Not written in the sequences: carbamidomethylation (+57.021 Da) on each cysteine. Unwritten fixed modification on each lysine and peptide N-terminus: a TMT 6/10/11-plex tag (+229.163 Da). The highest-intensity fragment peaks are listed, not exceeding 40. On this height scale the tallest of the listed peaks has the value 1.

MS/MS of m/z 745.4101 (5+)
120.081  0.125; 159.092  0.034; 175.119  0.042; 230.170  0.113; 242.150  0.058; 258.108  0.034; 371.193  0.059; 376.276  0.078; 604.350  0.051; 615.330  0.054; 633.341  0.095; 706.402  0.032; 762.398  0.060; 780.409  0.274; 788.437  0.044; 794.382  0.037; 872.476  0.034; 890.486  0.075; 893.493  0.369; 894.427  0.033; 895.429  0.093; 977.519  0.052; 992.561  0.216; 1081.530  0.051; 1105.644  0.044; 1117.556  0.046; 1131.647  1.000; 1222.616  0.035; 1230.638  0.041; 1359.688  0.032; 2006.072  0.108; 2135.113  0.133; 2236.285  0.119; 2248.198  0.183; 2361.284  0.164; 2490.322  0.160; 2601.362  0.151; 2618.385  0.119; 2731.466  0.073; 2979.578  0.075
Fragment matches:
mz,ion
175.119,y1 +R
1131.647,y8
2006.072,y14
2135.113,y15 +E
2248.198,y16 +L
2361.284,y17 +I
2490.322,y18 +E
2618.385,y19 +Q
2731.466,y20 +L
633.341,b4
780.409,b5 +F
893.493,b6 +L
992.561,b7 +V
1105.644,b8 +L
2601.362,y19-NH3
615.330,b4-H2O
762.398,b5-H2O
242.150,internal LQ
258.108,internal QE
371.193,internal LQE
120.081,imm(F)
230.170,whole tag
Leading candidate: QSTSFLVLQEILESEEKGDPNKPSGFR (probable, 90%)
Chemical formula: C157[13C]12H271N38[15N]3O52 | Calculated mass: 3722.0135 Da | Precursor mass error: +0.2 ppm | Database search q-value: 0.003 | Organism: Homo sapiens | Order taken from the database: Q1-S4, S14-D19, P20-F26

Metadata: The analysed material came from Homo sapiens. Sample details: material: esophageal biopsy; multiplexed: Barrett's esophagus, paired adjacent normal and non-Barrett's control biopsies. Digestion protease: trypsin. MS instrument: Q Exactive HF-X. The peak lists were processed by MaxQuant, which moves fragments of known charge to their 1+ m/z.